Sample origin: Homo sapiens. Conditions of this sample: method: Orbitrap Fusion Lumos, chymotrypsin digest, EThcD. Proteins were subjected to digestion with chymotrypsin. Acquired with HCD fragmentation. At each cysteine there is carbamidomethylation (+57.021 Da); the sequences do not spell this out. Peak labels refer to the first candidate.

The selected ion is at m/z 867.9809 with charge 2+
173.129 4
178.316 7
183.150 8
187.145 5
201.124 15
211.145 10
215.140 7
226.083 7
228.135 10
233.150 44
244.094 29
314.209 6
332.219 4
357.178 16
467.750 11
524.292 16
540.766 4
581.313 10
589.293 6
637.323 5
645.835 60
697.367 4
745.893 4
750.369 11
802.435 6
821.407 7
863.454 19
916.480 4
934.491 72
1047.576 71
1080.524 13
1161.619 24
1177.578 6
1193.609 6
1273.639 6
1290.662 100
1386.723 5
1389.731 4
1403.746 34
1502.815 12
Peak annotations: 173.129: internal VT-28, 183.150: a2, 201.124: internal VT, 211.145: b2, 215.140: y2-18, 226.083: internal NE-18, 228.135: internal LN, 233.150: y2, 244.094: internal NE, 314.209: y3-18, 332.219: y3, 357.178: internal LNE, 750.369: b7, 863.454: b8, 916.480: b9-18, 934.491: b9, 1047.576: b10, 1161.619: b11, 1273.639: b12-17, 1290.662: b12, 1386.723: b13-17, 1403.746: b13, 1502.815: b14
Possible peptides:
* LPPPSEELALNELVTL (confidence 0.95)
Modifications: none
Elemental formula: C79H131N17O26
Precursor mass error: +1.2 ppm
Matched intensity: 75%
Backbone bonds with an ion: 9 of 15
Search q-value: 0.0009
Precursor neutral mass: 1733.947 Da
Residues whose order the peaks leave open: L1-P2, P3-E7, T15-L16